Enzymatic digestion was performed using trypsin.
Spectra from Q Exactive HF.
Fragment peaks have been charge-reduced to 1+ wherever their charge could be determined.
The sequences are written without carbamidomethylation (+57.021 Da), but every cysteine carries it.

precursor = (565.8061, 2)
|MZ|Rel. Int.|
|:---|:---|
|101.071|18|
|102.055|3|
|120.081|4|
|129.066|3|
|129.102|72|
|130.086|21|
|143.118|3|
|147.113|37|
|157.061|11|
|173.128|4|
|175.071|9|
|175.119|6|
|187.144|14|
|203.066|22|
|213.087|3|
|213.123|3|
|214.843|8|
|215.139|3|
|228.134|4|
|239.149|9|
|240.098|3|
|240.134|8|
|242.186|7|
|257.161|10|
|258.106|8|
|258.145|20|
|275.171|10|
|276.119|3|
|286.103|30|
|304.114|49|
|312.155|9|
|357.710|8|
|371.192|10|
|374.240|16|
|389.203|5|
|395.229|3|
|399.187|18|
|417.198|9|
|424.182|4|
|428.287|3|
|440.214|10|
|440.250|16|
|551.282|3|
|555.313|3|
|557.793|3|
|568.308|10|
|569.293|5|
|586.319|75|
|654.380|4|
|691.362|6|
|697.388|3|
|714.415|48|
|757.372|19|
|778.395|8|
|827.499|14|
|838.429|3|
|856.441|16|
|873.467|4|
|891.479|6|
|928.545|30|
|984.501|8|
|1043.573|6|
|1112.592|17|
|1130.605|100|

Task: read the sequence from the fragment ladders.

Precursor record: m/z 565.8061 | charge 2+ | neutral mass 1129.598 Da.

Here is the y series, read from the C-terminus and starting from water plus a proton (19.018):
y1 147.113: +128.095 = K
y2 275.171: +128.058 = Q
y3 374.240: +99.069 = V
y5 586.319: +212.079 = a gap (could be D + P, in either order)
y6 714.415: +128.096 = K
y7 827.499: +113.084 = L/I
y8 928.545: +101.046 = T
y9 1043.573: +115.028 = D
From the last y ion up to MH+: 87.03 = S

Here is the b series, read from the N-terminus and starting from a proton (1.007):
b2 203.066: +202.059 = a gap (could be A + M, or D + S, in either order)
b3 304.114: +101.048 = T
b4 417.198: +113.084 = L/I
b? 757.372: +340.174 = unidentified residues
b? 856.441: +99.069 = V
b? 984.501: +128.060 = Q
Taking water and the last b ion from MH+ leaves 128.09 = K

Partial sequence: SDTLK[gap 212.079]VQK. Leu and Ile weigh the same, so both are written L.

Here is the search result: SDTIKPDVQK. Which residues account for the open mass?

212.079: PD, 212.080 by calculation
Whole peptide: calculated 1129.598 Da, measured 1129.598.

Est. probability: 99%
Assigned peaks: 101.071 imm Q | 129.102 y1-H2O | 130.086 y1-NH3 | 147.113 y1 | 175.071 a2 | 187.144 internal TI-CO | 203.066 b2 | 213.087 internal PD | 215.139 internal TI | 228.134 internal VQ | 242.186 internal IK | 257.161 y2-H2O | 258.145 y2-NH3 | 275.171 y2 | 276.119 a3 | 286.103 b3-H2O | 304.114 b3 | 312.155 internal PDV | 357.710 y6^2 | 374.240 y3 | 389.203 a4 | 399.187 b4-H2O | 417.198 b4 | 440.214 internal PDVQ | 440.250 internal KPDV | 568.308 y5-H2O | 569.293 y5-NH3 | 586.319 y5 | 697.388 y6-NH3 | 714.415 y6 | 757.372 b7 | 827.499 y7 | 838.429 b8-H2O | 856.441 b8 | 928.545 y8 | 984.501 b9 | 1043.573 y9 | 1130.605 p